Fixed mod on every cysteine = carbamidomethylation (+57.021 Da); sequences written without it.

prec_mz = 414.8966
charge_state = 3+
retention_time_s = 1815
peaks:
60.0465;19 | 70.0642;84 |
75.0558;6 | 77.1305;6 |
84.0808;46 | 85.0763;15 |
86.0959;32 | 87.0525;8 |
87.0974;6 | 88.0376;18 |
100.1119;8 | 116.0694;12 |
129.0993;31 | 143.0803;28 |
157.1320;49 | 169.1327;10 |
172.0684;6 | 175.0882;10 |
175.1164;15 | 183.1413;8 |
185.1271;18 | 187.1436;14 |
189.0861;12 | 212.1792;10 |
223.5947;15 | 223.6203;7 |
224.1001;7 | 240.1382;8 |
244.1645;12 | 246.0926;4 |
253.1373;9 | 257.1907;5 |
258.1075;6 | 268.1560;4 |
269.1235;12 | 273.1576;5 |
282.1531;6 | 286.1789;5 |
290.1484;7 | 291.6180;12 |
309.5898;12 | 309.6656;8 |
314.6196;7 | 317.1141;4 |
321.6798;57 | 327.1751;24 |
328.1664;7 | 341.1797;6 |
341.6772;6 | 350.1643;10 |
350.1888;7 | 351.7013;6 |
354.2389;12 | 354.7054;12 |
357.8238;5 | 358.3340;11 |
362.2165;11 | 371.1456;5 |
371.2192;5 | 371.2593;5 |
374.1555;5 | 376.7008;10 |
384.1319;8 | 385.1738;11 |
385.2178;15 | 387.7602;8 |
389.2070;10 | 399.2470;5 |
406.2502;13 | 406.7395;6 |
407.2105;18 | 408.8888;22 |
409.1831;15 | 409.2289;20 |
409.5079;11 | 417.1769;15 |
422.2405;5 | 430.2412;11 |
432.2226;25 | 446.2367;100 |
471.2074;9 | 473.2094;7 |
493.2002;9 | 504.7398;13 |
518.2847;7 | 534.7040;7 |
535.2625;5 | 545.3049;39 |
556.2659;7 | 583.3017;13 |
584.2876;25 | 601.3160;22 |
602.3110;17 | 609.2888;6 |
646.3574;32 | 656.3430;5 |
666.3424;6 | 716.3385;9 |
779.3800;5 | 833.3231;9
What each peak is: 70.0642: P immonium, 84.0808: K-NH3 immonium, 88.0376: D immonium, 175.1164: y(1), 223.6203: y(4) 2+, 269.1235: internal NGP, 273.1576: y(5) 2+, 290.1484: y(2), 321.6798: y(6) 2+, 341.1797: b(7)-NH3 2+, 341.6772: y(7)-NH3 2+, 350.1888: y(7) 2+, 389.2070: y(3), 407.2105: y(8) 2+, 408.8888: prec-H2O 3+, 430.2412: b(4), 446.2367: y(4), 545.3049: y(5), 583.3017: b(6)-H2O, 584.2876: b(6)-NH3, 601.3160: b(6)
Likeliest peptide: KVAMNGPVGVDR (confident)
Elemental formula: C52H91N17O16S
Monoisotopic mass: 1241.6550 Da
Error: +10.4 ppm
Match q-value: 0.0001
Organism: Haloferax mediterranei
Neutral mass: 1241.668 Da
Order not shown by the fragments: K1-M4

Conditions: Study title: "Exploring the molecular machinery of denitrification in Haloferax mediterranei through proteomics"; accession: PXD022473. The analysed material came from Haloferax mediterranei ATCC 33500. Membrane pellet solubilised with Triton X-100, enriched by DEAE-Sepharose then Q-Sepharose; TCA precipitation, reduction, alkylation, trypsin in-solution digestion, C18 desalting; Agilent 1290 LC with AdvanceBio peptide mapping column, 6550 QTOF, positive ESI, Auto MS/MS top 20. Sample details: strain: R-4 (ATCC 33500); material: membrane fraction (detergent micelles); genotype: wild type; treatment: anaerobic with 50 mM nitrate (denitrifying); time: 6 days anaerobic incubation; medium: 20% salt water with 0.5% yeast extract; extract: Triton X-100 solubilised membrane proteins; method: reversed-phase peptide LC, positive ESI QTOF, Auto MS/MS. The digest was prepared with trypsin. Fragmentation used: CID.